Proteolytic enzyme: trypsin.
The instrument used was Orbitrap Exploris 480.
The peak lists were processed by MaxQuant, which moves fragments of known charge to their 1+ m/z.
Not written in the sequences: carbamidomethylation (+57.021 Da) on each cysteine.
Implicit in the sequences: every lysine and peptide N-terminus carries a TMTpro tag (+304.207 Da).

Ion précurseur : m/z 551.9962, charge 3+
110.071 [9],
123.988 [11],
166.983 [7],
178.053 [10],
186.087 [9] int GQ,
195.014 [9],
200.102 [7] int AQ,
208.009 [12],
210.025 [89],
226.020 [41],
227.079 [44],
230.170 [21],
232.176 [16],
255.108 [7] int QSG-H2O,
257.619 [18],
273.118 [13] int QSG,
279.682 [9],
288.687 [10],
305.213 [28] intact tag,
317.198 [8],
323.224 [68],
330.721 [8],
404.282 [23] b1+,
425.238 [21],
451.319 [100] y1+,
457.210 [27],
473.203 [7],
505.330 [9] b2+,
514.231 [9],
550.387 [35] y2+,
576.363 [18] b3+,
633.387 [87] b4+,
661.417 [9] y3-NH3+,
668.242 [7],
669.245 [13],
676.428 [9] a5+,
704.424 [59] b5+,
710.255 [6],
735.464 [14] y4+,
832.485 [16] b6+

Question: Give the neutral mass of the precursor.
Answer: 1652.967 Da, where the mass equals 3 times (m/z − 1.00728).

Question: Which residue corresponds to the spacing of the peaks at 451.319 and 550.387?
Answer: Gap 99.068: valine (V), residue mass 99.068.

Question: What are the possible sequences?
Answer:
1. VTAGAQSGQVK (firm)

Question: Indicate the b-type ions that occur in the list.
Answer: b1, b2, b3, b4, b5 and b6.